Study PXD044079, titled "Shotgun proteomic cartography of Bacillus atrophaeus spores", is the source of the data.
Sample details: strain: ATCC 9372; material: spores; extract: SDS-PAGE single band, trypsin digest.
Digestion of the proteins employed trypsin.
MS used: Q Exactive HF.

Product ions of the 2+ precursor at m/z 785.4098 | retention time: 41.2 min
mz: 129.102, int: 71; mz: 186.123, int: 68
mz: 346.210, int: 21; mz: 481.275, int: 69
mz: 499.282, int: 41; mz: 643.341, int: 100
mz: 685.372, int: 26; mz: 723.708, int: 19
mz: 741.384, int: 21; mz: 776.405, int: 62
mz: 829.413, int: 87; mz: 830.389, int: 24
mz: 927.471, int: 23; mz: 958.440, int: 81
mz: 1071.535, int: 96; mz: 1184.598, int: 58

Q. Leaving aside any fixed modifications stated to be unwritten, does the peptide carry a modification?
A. No, there is none to report.

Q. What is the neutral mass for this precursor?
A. It comes to 1568.805 Da, via (m/z − 1.00728) × 2.

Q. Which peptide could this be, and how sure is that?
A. EAGKLLEGEPAEQAK
Conf.: firm

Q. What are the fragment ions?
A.
y3	346.210
y6	643.341
y8	829.413
y9	958.440
y10	1071.535
y11	1184.598
y13++	685.372
b5	499.282
b9	927.471
y1-H2O	129.102
b5-H2O	481.275
prec-H2O++	776.405
int. GK	186.123

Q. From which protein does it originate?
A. Electron transfer flavoprotein subunit beta (BATR1942_12025, A0ABM5LZL8), residues 230 to 244.

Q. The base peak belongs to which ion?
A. m/z 643.341 is labelled y6, which refers to the last 6 residues (PAEQAK), charge 1+.

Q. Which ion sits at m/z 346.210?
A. At m/z 346.210: y3, corresponding to the last 3 residues (QAK), charge 1+.

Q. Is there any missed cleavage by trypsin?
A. Missed sites: 1, after K4.